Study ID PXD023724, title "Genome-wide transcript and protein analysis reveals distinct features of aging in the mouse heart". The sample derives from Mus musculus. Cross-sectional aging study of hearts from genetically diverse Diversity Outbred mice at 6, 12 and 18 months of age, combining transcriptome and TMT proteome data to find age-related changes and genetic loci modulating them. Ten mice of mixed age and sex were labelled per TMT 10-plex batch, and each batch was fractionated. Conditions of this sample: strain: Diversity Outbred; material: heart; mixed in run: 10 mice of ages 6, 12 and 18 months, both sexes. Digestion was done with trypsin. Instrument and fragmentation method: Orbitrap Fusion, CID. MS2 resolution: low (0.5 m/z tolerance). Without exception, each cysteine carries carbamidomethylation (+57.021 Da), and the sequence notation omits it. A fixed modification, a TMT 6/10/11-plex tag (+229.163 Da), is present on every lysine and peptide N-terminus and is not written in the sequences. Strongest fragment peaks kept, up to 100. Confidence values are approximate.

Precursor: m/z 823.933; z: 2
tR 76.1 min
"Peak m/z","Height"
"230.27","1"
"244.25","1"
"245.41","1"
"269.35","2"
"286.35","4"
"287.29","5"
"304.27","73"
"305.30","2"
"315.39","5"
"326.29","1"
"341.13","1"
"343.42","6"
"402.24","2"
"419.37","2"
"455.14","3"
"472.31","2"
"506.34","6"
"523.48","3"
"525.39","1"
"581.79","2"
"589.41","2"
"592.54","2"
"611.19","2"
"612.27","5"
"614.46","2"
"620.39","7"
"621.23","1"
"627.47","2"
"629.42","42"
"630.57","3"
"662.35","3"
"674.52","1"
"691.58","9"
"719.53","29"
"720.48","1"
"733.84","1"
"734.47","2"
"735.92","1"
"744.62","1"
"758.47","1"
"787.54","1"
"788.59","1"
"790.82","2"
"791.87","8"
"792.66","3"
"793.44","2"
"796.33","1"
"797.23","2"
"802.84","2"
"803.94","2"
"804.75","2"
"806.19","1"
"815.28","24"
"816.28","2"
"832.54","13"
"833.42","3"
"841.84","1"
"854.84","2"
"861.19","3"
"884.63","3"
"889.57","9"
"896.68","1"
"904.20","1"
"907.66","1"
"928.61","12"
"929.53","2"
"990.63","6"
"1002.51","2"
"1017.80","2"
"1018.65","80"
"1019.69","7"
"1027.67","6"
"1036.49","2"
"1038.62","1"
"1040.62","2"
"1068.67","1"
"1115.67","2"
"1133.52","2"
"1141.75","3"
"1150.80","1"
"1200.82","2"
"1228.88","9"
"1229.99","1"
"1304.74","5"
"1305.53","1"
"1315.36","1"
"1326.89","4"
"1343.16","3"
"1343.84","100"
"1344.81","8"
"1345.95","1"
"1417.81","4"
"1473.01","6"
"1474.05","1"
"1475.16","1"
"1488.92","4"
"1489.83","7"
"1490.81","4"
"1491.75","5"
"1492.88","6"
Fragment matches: 304.27 = y2 +ER, 419.37 = y3 +D, 629.42 = y5 +PI, 928.61 = y8 +IGE, 1027.67 = y9 +V, 1141.75 = y10 +N, 1304.74 = y11 +M[Dioxidation], 343.42 = b1 +I, 506.34 = b2 +M[Dioxidation], 620.39 = b3 +N, 719.53 = b4 +V, 832.54 = b5 +I, 889.57 = b6 +G, 1018.65 = b7 +E, 1228.88 = b9 +PI, 1343.84 = b10 +D, 286.35 = y2-H2O, 287.29 = y2-NH3, 1326.89 = b10-NH3, 315.39 = a1, 592.54 = a3, 691.58 = a4, 990.63 = a7, 1200.82 = a9, 815.28 = prec-H2O++, 621.23 = b3 iso1, 630.57 = y5 iso1, 720.48 = b4 iso1, 833.42 = b5 iso1, 929.53 = y8 iso1, 1019.69 = b7 iso1, 1229.99 = b9 iso1, 1344.81 = b10 iso1
Call: IM[Dioxidation]NVIGEPIDER
Estimated confidence: probable, 90%
Chemical formula: C67[13C]4H120N17[15N]O24S; Calculated mass: 1645.8548 Da; Backbone bonds with an ion: 9 of 11; Protein match: ATP synthase F(1) complex catalytic subunit beta, mitochondrial (Atp5f1b, P56480); Location: 144-155; Species: Mus musculus